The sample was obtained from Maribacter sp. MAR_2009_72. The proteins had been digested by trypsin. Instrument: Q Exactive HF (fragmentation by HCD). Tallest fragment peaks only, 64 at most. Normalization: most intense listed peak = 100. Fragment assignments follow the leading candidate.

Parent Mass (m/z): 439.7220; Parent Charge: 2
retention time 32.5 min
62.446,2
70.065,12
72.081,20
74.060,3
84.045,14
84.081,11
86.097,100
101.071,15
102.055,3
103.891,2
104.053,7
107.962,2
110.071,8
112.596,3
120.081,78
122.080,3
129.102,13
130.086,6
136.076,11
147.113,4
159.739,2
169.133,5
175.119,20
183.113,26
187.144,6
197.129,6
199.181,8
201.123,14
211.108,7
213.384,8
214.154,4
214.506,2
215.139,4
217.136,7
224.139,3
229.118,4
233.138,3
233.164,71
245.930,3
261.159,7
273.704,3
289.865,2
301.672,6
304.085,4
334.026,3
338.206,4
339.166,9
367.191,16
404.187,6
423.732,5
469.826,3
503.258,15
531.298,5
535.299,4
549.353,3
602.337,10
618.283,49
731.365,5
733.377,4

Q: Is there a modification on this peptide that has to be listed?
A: None to report.

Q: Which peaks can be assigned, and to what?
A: 175.119 y1+ +R, 404.187 y3+ +ND, 503.258 y4+ +V, 618.283 y5+ +D, 731.365 y6+ +I, 261.159 b2+ +FI, 233.164 a2+, 201.123 internal-ID-CO, 229.118 internal-ID, 72.081 imm. V, 86.097 imm. L/I, 120.081 imm. F

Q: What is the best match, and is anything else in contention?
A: FIDVNDR
P(correct): 95%